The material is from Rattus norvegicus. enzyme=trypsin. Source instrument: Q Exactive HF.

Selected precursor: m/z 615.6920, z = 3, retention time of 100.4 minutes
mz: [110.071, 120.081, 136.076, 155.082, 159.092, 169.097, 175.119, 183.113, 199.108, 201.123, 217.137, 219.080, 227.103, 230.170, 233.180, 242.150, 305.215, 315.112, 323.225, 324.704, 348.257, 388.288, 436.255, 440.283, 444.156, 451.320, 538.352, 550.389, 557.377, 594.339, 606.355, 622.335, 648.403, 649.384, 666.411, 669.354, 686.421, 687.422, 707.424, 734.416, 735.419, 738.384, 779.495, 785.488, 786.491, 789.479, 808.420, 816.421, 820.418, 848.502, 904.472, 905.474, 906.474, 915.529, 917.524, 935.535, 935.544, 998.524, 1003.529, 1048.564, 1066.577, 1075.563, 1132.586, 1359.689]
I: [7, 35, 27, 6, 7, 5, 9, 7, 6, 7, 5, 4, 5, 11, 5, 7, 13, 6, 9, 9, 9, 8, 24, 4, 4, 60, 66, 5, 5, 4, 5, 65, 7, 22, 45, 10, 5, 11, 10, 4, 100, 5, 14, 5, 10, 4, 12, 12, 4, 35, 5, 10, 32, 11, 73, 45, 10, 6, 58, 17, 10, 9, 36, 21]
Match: [TMTpro]-MWLLSMIQSK[TMTpro]
ID confidence: secure, 99%
Alternative assignments: n/a
Chemical formula: C72[13C]14H143N15[15N]4O20S2; Cleavages seen: 9 of 9; Precursor neutral mass: 1844.054 Da
Marked peaks: y1 451.32; y2 538.35; y3 666.41; y4 779.50; b1 436.26; b2 622.34; b3 735.42; b4 848.50; b5 935.54; b6 1066.58; y3-H2O 648.40; y3-NH3 649.38; y3-H2O++ 324.70; b5-H2O 917.52; b6-H2O 1048.56; a2 594.34; a3 707.42; int LS-H2O 183.11; int LS 201.12; int SM 219.08; int IQ 242.15; immonium W 159.09; tag ion 305.22